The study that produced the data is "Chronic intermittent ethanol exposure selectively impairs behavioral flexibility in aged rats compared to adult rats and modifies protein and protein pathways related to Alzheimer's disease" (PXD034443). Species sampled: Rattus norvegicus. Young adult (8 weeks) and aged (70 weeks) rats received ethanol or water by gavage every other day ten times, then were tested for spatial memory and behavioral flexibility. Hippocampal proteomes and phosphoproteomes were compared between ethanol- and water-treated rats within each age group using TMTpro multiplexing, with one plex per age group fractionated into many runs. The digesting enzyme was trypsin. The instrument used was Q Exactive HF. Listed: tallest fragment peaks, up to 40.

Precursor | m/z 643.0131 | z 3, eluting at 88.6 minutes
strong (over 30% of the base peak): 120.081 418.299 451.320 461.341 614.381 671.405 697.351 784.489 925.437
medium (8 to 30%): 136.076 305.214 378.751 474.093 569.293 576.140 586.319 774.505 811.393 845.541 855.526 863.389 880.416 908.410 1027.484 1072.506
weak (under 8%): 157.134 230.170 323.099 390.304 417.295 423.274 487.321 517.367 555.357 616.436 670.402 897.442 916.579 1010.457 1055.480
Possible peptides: {"[+304.2071]-LC[+47.9847]QNNFALGYK[+304.2071]": "90%"}
Modified residues: a TMTpro tag on the N-terminus, trioxidation on C2 and a TMTpro tag on K11
Formula: C73[13C]14H137N17[15N]4O25S
Theoretical neutral mass: 1926.0166 Da
Bond coverage: 10 of 10
Taxon: Rattus norvegicus
Neutral mass: 1926.017 Da
Stretches of unproven order: none
Labelled peaks: 120.081 is imm. F | 136.076 is imm. Y | 305.214 is whole tag | 390.304 is a_1+ | 418.299 is b_1+ | 451.320 is y_1+ | 569.293 is b_2+ | 614.381 is y_2+ | 671.405 is y_3+ | 697.351 is b_3+ | 784.489 is y_4+ | 811.393 is b_4+ | 855.526 is y_5+ | 897.442 is a_5+ | 908.410 is b_5-NH3+ | 925.437 is b_5+ | 1055.480 is b_6-NH3+ | 1072.506 is b_6+